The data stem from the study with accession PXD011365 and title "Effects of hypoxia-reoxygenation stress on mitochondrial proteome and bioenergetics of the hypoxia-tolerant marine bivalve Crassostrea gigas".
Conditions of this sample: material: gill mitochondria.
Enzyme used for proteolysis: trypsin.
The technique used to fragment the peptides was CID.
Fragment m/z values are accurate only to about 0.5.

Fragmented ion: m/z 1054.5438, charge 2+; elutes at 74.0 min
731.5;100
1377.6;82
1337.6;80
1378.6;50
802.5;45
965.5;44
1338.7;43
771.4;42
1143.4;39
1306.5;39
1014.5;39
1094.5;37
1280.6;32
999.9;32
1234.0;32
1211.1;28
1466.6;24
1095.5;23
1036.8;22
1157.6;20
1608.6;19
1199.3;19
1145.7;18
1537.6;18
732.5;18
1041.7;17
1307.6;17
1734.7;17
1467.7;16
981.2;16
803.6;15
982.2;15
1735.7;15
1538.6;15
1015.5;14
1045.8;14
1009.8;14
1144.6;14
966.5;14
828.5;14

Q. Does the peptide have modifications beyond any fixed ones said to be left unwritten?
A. Modifications to report: none.

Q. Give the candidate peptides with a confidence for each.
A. KIEEAAEGWEYAPLFNLK [near certain]

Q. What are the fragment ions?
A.
  731.5 y6
  802.5 y7
  965.5 y8
  1094.5 y9
  1280.6 y10
  1337.6 y11
  1466.6 y12
  1537.6 y13
  1608.6 y14
  771.4 b7
  828.5 b8
  1014.5 b9
  1143.4 b10
  1306.5 b11
  1377.6 b12
  1734.7 b15
  1045.8 precursor-18^2+
  732.5 y6 iso1
  803.6 y7 iso1
  966.5 y8 iso1
  1015.5 b9 iso1
  1095.5 y9 iso1
  1144.6 b10 iso1
  1307.6 b11 iso1
  1338.7 y11 iso1
  1378.6 b12 iso1
  1467.7 y12 iso1
  1538.6 y13 iso1
  1735.7 b15 iso1

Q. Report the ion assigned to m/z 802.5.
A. The ion at m/z 802.5 is y7, corresponding to the last 7 residues (APLFNLK), charge 1+.

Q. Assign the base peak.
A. The annotation at m/z 731.5 is y6, which stands for the last 6 residues (PLFNLK), charge 1+.